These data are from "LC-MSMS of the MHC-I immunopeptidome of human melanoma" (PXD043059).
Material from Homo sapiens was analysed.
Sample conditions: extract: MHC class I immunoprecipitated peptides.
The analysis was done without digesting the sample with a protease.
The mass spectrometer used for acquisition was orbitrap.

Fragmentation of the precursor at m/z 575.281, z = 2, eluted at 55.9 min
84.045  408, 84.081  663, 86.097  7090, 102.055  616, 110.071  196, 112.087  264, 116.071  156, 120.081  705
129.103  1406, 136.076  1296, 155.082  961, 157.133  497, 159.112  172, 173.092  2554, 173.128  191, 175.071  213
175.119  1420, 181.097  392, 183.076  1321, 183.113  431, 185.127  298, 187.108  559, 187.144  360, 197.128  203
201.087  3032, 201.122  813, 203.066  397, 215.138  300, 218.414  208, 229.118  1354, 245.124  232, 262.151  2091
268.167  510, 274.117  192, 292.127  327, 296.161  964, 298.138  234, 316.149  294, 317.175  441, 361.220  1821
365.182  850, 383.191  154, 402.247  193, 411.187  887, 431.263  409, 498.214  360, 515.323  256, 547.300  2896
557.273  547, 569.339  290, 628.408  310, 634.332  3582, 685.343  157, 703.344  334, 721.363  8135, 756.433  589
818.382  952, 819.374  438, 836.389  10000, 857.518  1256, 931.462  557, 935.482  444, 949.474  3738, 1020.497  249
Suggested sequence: EALDSSWVSR
Estimated probability: 99%
Mods: none
Elemental formula: C49H76N14O18
Protein match: TCF3 fusion partner (TFPT, P0C1Z6)
Residues: 227-236
Organism: Homo sapiens
Order not fixed by the main ion series: E1-A2
Peak labels: 836.389 (y7), 721.363 (y6), 86.097 (imm L/I), 949.474 (y8), 634.332 (y5), 201.087 (b2), 547.300 (y4), 173.092 (a2), 262.151 (y2), 361.220 (y3), 175.119 (y1), 229.118 (int. LD), 183.076 (b2-H2O), 296.161 (b3-H2O), 818.382 (y7-H2O), 411.187 (b4-H2O), 201.122 (int. LD-CO), 102.055 (a1), 187.108 (int. VS), 931.462 (y8-H2O), 157.133 (int. AL-CO), 84.045 (imm E-H2O), 203.066 (int. DS), 185.127 (int. AL), 316.149 (int. LDS), 112.087 (imm R-NH3), 298.138 (int. LDS-H2O), 245.124 (y2-NH3), 175.071 (int. SS), 274.117 (int. SW), 159.112 (int. VS-CO)